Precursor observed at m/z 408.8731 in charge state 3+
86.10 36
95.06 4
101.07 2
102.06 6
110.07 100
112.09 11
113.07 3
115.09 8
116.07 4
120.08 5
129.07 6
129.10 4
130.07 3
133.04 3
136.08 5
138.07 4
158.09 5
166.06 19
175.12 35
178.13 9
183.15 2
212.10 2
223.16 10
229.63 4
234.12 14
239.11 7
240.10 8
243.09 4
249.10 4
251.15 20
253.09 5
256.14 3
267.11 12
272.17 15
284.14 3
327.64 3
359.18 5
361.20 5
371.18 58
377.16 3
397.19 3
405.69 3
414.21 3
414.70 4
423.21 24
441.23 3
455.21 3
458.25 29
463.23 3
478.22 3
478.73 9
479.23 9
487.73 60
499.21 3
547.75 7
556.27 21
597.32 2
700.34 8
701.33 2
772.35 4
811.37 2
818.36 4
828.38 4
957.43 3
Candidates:
#1 LHEQCRPWR: confident
Mass error: -0.6 ppm
Backbone bonds with an ion: 7 of 8
Protein match: Folate receptor alpha (FOLR1, P15328)
Location: 53-61
Residues whose order the peaks leave open: C5-R6
Annotated peaks: 110.07 = imm(H); 487.73 = y7²⁺; 371.18 = y8³⁺; 86.10 = imm(L/I); 175.12 = y1; 458.25 = y3; 423.21 = y6²⁺; 556.27 = y8²⁺; 251.15 = b2; 267.11 = HE internal; 112.09 = imm(R-NH3); 223.16 = a2; 479.23 = y7-NH3²⁺; 478.73 = y7-H2O²⁺; 700.34 = y5-NH3; 239.11 = HE-CO internal; 547.75 = y8-NH3²⁺; 102.06 = imm(E); 361.20 = y2; 359.18 = y5²⁺; 158.09 = y1-NH3; 828.38 = y6-NH3; 249.10 = HE-H2O internal; 229.63 = y3²⁺; 414.70 = y6-NH3²⁺; 441.23 = y3-NH3; 957.43 = y7-NH3; 284.14 = PW internal; 256.14 = PW-CO internal; 597.32 = y4-NH3; 101.07 = imm(Q)

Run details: The sample is from Homo sapiens. Formulations dissolved in 50 mM TEAB, reduced with DTT, alkylated with iodoacetamide, trypsin-digested overnight; LC-MS/MS on a Q Exactive. The protease here was trypsin. The fragmentation method was HCD, and the measurements were made on Q Exactive.